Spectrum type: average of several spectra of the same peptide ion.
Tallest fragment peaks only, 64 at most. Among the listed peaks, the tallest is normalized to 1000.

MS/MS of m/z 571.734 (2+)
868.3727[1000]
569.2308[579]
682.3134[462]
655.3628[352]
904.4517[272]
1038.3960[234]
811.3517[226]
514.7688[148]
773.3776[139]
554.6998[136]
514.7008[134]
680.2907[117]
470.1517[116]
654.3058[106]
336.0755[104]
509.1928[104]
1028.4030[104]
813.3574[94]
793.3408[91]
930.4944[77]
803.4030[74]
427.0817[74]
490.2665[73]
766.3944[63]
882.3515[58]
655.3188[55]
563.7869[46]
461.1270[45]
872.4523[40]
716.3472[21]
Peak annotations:
- y4, 569.2308
- y5 +I, 682.3134
- y6 +E, 811.3517
- y7 +G, 868.3727
- y8 +C(+57.02), 1028.4030
- y8++, 514.7008
- y6-H2O, 793.3408
Match: NC(+57.02)GEIFC(+57.02)DK
Est. probability: 0.99
PTMs: carbamidomethylation on C2 and carbamidomethylation on C7 | Chemical formula: C46H71N13O17S2 | Calculated mass: 1141.4532 Da | Matched intensity: 50% | Stretches of unproven order: F6-K9

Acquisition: The sample material stems from Zea mays. The technique used to fragment the peptides was CID.